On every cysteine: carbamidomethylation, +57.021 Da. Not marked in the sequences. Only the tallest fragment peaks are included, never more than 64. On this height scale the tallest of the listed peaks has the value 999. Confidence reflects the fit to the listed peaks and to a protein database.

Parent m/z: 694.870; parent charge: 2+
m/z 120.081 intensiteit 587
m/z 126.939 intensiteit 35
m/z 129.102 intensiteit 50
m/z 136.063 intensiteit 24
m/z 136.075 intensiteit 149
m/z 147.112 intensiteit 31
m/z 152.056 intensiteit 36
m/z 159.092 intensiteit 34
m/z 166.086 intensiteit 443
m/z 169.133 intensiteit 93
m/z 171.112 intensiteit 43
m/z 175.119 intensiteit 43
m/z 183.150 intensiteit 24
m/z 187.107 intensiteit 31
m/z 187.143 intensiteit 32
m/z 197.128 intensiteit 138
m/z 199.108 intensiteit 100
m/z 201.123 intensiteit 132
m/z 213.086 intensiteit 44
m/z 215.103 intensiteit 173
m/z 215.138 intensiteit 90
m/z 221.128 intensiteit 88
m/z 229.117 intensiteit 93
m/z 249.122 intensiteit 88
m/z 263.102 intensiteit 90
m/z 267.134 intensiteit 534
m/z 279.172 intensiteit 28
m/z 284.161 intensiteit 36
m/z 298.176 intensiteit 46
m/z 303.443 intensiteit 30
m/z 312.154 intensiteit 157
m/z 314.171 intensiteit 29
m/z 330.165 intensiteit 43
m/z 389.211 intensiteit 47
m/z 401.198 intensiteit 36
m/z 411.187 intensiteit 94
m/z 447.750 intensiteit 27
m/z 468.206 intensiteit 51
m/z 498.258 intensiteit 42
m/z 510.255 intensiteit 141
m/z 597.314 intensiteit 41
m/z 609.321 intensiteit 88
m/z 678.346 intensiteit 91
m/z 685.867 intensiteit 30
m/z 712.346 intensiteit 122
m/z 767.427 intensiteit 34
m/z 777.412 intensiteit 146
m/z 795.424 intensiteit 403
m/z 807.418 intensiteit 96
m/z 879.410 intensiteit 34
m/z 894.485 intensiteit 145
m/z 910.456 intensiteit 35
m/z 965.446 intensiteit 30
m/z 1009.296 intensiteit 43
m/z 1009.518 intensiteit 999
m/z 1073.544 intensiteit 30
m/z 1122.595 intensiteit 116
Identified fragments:
- Imm-F, 120.081
- y1, 166.086
- a2, 169.133
- int. PT-CO, 171.112
- int. VS, 187.107
- int. LT-CO, 187.143
- b2, 197.128
- int. PT, 199.108
- int. DL-CO, 201.123
- int. PD, 213.086
- int. DV, 215.103
- int. LT, 215.138
- int. DL, 229.117
- y2-H2O, 249.122
- y2, 267.134
- b3, 298.176
- int. PDV, 312.154
- int. VVD, 314.171
- int. DLT, 330.165
- int. PTPD, 411.187
- int. PDVSV, 498.258
- b5, 510.255
- b6, 609.321
- b7-H2O, 678.346
- p-H2O(2+), 685.867
- a8, 767.427
- b8-H2O, 777.412
- b8, 795.424
- b9, 894.485
- b10, 1009.518
- y10-H2O, 1073.544
- b11, 1122.595
Possible sequences:
1. VPTPDVSVVDLTF: 99%
Modifications: none
Calculated mass: 1387.7235 Da
Bonds covered: 9 of 12
Termini: one end was not made by the enzyme
Order not fixed by the main ion series: V1-P2, P4-D5, S7-V8

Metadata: Enzyme: trypsin. Fragmentation type: HCD.